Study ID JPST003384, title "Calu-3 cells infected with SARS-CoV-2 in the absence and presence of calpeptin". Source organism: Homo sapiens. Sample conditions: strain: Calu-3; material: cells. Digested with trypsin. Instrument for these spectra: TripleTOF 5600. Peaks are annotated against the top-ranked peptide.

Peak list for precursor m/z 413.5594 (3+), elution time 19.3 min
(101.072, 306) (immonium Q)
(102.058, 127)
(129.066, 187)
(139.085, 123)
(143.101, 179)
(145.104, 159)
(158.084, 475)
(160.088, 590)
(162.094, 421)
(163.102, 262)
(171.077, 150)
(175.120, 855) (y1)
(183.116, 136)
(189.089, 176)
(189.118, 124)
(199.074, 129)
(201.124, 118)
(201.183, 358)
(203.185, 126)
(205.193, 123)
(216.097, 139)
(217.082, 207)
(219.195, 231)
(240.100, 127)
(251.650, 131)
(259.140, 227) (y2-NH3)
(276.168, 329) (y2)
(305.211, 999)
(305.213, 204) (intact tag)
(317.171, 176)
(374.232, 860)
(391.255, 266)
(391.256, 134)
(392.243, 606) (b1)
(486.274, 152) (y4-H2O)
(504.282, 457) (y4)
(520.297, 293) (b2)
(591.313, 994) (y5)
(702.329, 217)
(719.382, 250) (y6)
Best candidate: (itraq8)-SQQSEVTR
Certainty: 0.99
Chemical formula: C43[13C]7H87N16[15N]O19
Monoisotopic mass: 1237.6569 Da
Error: -0.5 ppm
Backbone bonds with an ion: 6 of 7
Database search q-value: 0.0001
Protein match: SH3 domain-binding glutamic acid-rich-like protein 3 (SH3BGRL3, Q9H299)
Observed mass: 1237.656 Da